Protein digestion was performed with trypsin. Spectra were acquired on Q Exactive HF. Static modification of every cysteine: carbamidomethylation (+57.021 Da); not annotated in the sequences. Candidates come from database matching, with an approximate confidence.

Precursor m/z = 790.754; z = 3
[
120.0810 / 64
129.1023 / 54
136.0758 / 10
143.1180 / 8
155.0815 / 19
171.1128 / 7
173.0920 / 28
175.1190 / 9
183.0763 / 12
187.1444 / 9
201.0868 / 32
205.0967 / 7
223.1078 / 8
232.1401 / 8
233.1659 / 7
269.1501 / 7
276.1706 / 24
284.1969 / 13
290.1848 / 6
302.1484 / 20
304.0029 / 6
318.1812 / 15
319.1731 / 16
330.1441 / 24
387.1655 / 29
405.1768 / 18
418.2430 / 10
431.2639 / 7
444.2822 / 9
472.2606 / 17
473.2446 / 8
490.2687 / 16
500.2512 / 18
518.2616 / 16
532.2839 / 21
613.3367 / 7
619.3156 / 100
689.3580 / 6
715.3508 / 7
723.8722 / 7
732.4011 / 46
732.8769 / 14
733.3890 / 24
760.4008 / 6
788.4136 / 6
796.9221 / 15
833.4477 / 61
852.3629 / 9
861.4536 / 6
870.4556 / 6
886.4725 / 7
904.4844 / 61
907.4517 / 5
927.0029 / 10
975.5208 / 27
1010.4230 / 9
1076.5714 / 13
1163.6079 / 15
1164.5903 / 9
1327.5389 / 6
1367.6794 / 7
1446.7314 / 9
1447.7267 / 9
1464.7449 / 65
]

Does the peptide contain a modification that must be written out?
Nope.

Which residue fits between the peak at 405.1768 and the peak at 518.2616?
The spacing of 113.0848 matches leucine or isoleucine (L/I), whose residue mass is 113.0841.

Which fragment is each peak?
| m/z | ion |
|---|---|
| 175.1190 | y1 +R |
| 232.1401 | y2 +G |
| 319.1731 | y3 +S |
| 418.2430 | y4 +V |
| 532.2839 | y5 +N |
| 619.3156 | y6 +S |
| 732.4011 | y7 +I |
| 833.4477 | y8 +T |
| 904.4844 | y9 +A |
| 975.5208 | y10 +A |
| 1076.5714 | y11 +T |
| 1163.6079 | y12 +S |
| 1367.6794 | y14 +GF |
| 1464.7449 | y15 +P |
| 732.8769 | y15++ |
| 796.9221 | y16++ +K |
| 870.4556 | y17++ +F |
| 927.0029 | y18++ +I |
| 201.0868 | b2 +EA |
| 405.1768 | b4 +FG |
| 518.2616 | b5 +I |
| 302.1484 | y3-NH3 |
| 886.4725 | y9-H2O |
| 1446.7314 | y15-H2O |
| 1447.7267 | y15-NH3 |
| 723.8722 | y15-H2O++ |
| 788.4136 | y16-NH3++ |
| 861.4536 | y17-H2O++ |
| 183.0763 | b2-H2O |
| 330.1441 | b3-H2O |
| 387.1655 | b4-H2O |
| 500.2512 | b5-H2O |
| 613.3367 | b6-H2O |
| 760.4008 | b7-H2O |
| 689.3580 | b13-H2O++ |
| 173.0920 | a2 |
| 490.2687 | a5 |
| 143.1180 | internal-GI-CO |
| 155.0815 | internal-PG |
| 171.1128 | internal-GI |
| 205.0967 | internal-FG |
| 276.1706 | internal-FK |
| 284.1969 | internal-GII |
| 318.1812 | internal-FGI |
| 431.2639 | internal-FGII |
| 120.0810 | imm. F |

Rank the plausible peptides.
EAFGIIFKPGFSTAATISNVSGR, high, 99%

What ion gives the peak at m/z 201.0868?
The peak at m/z 201.0868 is b2: the first 2 residues (EA), charge 1+.

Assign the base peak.
Peak m/z 619.3156 -> y6: the last 6 residues (SNVSGR), charge 1+.

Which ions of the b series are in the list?
b2, b4 and b5.